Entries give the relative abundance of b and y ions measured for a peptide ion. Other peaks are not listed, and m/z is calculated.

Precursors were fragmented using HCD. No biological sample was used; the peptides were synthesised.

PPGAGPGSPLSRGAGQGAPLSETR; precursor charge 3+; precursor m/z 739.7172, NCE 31
175.119	16	y1
252.134	7	b3
276.167	94	y2
323.171	28	b4
380.193	18	b5
537.788	10	b12++
702.378	29	y6
718.352	9	b9
722.868	10	b17++
758.387	23	b18++
798.926	58	y16++
830.437	20	y8
831.436	11	b10
842.442	16	y17++
906.971	11	b21++
919.479	80	y19++
947.990	75	y20++
971.492	54	b22++
983.509	31	y21++
1012.019	100	y22++
1060.546	85	y23++

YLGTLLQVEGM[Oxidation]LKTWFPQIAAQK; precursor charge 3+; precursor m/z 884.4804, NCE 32
147.113	14	y1
275.171	23	y2
277.155	69	b2
334.176	18	b3
346.208	43	y3
435.224	17	b4
530.330	24	y5
548.308	11	b5
755.441	100	y7
789.429	9	y13++
789.451	9	b7
817.940	9	y14++
882.461	19	y15++
902.509	41	y8
931.995	14	y16++
996.025	20	y17++
1052.567	36	y18++
1088.589	25	y9
1109.109	12	y19++
1188.143	35	y21++
1189.135	22	b21++
1189.636	42	y10
1317.731	16	y11

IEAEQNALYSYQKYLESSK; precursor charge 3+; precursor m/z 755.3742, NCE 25
147.113	1	y1
234.145	2	y2
243.134	45	b2
314.171	8	b3
321.177	5	y3
427.735	1	y7++
443.214	2	b4
450.219	2	y4
491.764	1	y8++
563.304	2	y5
571.272	1	b5
573.295	1	y9++
616.812	5	y10++
685.315	1	b6
698.343	7	y11++
726.367	3	y6
754.885	7	y12++
756.352	2	b7
790.404	7	y13++
847.425	16	y14++
851.410	1	b14++
854.462	3	y7
869.436	1	b8
911.455	18	y15++
975.976	19	y16++
982.520	2	y8
1011.494	100	y17++
1032.500	1	b9
1059.505	1	b18++
1076.016	27	y18++
1145.584	2	y9
1232.616	5	y10
1395.679	6	y11
1508.763	3	y12
1579.800	1	y13
1693.843	1	y14
1701.812	1	b14

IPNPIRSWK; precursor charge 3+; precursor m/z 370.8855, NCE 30
147.113	8	y1
211.144	2	b2
333.192	15	y2
393.735	53	y6++
420.224	2	y3
450.756	20	y7++
499.283	21	y8++
576.325	5	y4
689.409	7	y5
786.462	100	y6
900.505	18	y7